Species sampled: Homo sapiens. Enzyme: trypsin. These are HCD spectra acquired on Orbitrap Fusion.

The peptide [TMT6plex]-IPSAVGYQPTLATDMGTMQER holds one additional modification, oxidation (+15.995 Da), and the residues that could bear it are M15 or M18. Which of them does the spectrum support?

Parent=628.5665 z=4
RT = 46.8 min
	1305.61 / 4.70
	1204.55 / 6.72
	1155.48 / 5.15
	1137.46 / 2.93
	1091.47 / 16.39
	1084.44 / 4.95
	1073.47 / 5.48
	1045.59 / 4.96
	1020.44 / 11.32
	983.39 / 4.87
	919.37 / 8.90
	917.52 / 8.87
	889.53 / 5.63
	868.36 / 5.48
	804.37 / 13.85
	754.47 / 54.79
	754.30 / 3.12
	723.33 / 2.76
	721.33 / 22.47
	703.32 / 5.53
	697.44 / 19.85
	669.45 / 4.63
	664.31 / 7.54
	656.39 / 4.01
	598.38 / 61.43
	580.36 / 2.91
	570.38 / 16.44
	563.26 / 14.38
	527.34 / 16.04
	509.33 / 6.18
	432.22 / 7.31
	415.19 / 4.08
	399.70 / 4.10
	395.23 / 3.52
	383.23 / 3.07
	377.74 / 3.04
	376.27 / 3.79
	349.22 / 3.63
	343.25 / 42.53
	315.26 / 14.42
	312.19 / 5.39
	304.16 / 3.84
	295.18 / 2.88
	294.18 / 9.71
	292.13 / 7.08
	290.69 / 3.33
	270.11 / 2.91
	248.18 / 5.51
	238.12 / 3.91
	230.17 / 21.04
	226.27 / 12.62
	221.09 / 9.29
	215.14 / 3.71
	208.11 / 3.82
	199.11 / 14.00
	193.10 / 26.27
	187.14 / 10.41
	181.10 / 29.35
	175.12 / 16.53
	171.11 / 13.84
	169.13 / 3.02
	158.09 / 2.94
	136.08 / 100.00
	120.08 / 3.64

The site is M15, and the peptide is written [TMT6plex]-IPSAVGYQPTLATDM[Oxidation]GTMQER. Looking at y4 at 563.26, y5 at 664.31 and y6 at 721.33, the match is with M15, not with M18.

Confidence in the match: confident
Fragment matches:
y1	175.12
y2	304.16
y3	432.22
y4	563.26
y5	664.31
y6	721.33
y7	868.36
y8	983.39
y9	1084.44
y10	1155.48
b1	343.25
b3	527.34
b4	598.38
b5	697.44
b6	754.47
b7	917.52
b8	1045.59
y1-NH3	158.09
y3-NH3	415.19
y6-H2O	703.32
y7-CH4SO	804.37
y9-CH4SO	1020.44
y10-CH4SO	1091.47
y10-H2O	1137.46
y11-CH4SO	1204.55
y12-CH4SO	1305.61
b3-H2O	509.33
b4-H2O	580.36
a1	315.26
a4	570.38
a5	669.45
a7	889.53
int(AV)	171.11
int(PT-H2O)	181.10
int(TL-CO)	187.14
int(GY-CO)	193.10
int(PT)	199.11
int(TL)	215.14
int(GY)	221.09
int(YQ)	292.13
int(PTL-H2O)	294.18
int(PTL)	312.19
int(PTLA)	383.23
immonium Y	136.08
intact tag	230.17